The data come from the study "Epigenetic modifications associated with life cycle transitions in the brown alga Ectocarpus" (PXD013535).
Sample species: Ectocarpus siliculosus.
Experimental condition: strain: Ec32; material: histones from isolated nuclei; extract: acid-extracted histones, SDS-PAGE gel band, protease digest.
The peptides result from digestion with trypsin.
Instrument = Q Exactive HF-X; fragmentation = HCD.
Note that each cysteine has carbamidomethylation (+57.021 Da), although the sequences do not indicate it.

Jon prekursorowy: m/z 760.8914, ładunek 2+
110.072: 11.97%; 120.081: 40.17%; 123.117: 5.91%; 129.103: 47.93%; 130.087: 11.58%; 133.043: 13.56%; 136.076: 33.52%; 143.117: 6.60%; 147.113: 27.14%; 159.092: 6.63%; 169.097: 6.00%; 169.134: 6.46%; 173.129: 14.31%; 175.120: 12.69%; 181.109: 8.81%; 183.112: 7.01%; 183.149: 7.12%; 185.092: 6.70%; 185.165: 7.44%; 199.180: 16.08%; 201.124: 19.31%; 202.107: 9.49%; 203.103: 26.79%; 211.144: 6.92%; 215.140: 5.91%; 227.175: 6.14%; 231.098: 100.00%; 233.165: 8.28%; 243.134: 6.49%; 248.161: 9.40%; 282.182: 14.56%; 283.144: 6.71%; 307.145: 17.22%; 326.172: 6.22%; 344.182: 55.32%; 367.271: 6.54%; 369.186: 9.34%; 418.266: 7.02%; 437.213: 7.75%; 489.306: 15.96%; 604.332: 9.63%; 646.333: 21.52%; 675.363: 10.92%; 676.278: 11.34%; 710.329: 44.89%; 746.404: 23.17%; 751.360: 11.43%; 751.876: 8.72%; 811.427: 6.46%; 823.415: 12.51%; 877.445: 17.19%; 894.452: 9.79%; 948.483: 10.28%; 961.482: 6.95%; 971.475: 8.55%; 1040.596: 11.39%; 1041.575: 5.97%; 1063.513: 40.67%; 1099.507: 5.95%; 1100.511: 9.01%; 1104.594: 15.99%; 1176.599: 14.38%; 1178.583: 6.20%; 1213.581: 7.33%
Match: VTTDPLAIPFSM[Oxidation]GR (confidence 90%)
Explained intensity: 22%
Bonds covered: 6 of 13
Organism: Ectocarpus siliculosus
Observed mass: 1519.768 Da
Residues whose order the peaks leave open: V1-T2, T3-D4, P5-L6, P9-G13
Peak assignments: 120.081 is imm. F, 173.129 is a2, 175.120 is y1, 183.112 is b2-H2O, 201.124 is b2, 646.333 is y6-CH4SO, 710.329 is y6, 823.415 is y7, 894.452 is y8, 1040.596 is y10-CH4SO, 1104.594 is y10